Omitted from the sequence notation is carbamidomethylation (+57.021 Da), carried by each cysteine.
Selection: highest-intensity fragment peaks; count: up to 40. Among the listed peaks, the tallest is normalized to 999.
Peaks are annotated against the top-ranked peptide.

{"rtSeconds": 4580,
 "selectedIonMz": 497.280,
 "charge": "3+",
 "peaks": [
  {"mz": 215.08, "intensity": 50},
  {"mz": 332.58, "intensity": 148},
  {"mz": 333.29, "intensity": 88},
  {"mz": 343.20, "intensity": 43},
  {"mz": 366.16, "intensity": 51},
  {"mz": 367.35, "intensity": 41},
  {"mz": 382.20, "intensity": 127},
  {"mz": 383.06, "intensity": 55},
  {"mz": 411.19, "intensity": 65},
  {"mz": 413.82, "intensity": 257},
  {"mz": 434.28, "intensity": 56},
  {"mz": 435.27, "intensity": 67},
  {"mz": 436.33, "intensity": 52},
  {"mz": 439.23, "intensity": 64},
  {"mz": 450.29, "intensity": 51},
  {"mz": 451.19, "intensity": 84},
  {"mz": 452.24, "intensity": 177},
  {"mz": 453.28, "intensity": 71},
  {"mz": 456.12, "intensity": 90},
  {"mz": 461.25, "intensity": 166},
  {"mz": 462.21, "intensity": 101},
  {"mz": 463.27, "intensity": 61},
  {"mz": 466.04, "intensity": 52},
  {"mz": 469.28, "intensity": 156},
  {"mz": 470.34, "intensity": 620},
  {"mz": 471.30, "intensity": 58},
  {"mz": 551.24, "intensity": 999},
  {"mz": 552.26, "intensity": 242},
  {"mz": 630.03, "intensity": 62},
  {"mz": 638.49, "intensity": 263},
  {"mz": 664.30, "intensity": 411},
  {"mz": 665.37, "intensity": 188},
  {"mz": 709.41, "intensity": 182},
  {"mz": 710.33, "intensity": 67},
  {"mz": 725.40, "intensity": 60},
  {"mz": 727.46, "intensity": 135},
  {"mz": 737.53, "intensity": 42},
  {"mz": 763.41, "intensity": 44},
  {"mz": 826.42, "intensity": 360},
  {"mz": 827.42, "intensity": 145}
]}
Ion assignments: y5 551.24 | y6 +L 664.30 | y6^2 332.58 | y7 +V 763.41 | y7^2 382.20 | y12^2 638.49 | b2 +DV 215.08 | b3 +Q 343.20 | b4 +L 456.12 | b7 +ASL 727.46 | b8 +V 826.42 | b8^2 413.82 | b9^2 +L 470.34 | b7-H2O 709.41 | b9-H2O^2 461.25 | y5 iso1 552.26 | y6 iso1 665.37 | b8 iso1 827.42
Ranking: {"DVQLASLVLGEFAK": "very strong, 99%"}
Modified residues: none | Calculated monoisotopic mass: 1488.8188 Da | Matched intensity: 74% | Bonds covered: 6 of 13 | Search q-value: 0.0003 | Source protein: WW domain-containing protein (TCDM_04339, V5BQZ1) | Protein positions: 49-62 | Species: Trypanosoma cruzi | Observed mass: 1488.818 Da

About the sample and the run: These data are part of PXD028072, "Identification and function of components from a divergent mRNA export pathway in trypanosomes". Species: Trypanosoma cruzi Dm28c. Recorded for this sample: strain: Dm28c; treatment: pull-down bait TcSub2. Peptides were generated by digestion with trypsin. MS used: LTQ Orbitrap XL ETD. Fragments were measured at unit resolution, so match them within 0.5 m/z.